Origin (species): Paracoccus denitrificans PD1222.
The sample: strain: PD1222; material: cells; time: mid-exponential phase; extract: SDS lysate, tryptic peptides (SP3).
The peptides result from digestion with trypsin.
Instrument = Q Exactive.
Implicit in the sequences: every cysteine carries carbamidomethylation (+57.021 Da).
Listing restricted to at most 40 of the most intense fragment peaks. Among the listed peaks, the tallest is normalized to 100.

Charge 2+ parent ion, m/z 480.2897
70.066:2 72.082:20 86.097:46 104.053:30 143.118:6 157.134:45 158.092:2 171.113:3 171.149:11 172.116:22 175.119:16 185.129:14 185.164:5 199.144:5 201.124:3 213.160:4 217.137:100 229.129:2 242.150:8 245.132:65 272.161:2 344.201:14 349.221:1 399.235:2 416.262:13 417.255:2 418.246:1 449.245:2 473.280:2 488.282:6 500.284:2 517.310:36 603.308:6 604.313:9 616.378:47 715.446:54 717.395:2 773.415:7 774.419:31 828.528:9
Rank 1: MLVVTGLAR - near certain, 99%
Mods: none | Formula: C42H78N12O11S | Explained intensity: 76% | Protein's organism: Paracoccus denitrificans | Order not shown by the fragments: G6-A8
Assigned peaks: 72.08: Imm-V, 86.10: Imm-L/I, 104.05: Imm-M, 143.12: int GL-CO, 158.09: y_1-NH3, 171.11: int GL, 171.15: int VV-CO, 175.12: y_1, 185.16: int LV-CO, 199.14: int VV, 201.12: int VT, 213.16: int LV, 217.14: a_2, 229.13: y_2-NH3, 245.13: b_2, 272.16: int TGL, 344.20: b_3, 349.22: y_7-H2O++, 399.24: y_4-NH3, 416.26: y_4, 500.28: y_5-NH3, 517.31: y_5, 616.38: y_6, 715.45: y_7, 828.53: y_8
Likely interfering peptide: ALGLDALER (2+), giving 185.13: b_2, 242.15: b_3, 488.28: y_4, 603.31: y_5, 773.42: y_7